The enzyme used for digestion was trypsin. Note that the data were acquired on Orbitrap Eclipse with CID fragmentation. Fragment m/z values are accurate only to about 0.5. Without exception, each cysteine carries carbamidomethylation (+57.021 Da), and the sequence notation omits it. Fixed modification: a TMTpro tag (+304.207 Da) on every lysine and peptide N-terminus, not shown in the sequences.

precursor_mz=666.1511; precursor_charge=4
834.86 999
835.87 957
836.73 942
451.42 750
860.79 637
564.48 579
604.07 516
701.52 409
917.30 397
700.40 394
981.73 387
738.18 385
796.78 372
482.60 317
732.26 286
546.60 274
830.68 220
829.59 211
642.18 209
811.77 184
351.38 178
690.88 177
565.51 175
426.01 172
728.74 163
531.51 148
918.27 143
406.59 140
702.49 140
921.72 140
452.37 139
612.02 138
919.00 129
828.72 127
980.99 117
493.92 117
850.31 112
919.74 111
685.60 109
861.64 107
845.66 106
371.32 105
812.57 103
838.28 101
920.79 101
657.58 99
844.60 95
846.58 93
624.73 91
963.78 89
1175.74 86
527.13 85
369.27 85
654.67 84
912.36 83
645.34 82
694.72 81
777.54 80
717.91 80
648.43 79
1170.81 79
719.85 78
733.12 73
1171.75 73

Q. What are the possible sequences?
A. {"KLIQDQQEQIQHLK": "high, 99%"}

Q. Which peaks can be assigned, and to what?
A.
mz,ion
451.42,y1
860.79,b9(2+)
564.48,y2
604.07,b5(2+)
701.52,y3
917.30,b10(2+)
700.40,b12(3+)
738.18,b13(3+)
796.78,b8(2+)
482.60,b3(2+)
732.26,b7(2+)
829.59,y4
351.38,y3(2+)
565.51,y2 M+1
426.01,b2(2+)
728.74,y9(2+)
702.49,y3 M+1
452.37,y1 M+1
980.99,b11(2+)
850.31,y11(2+)
963.78,b3
369.27,b1(2+)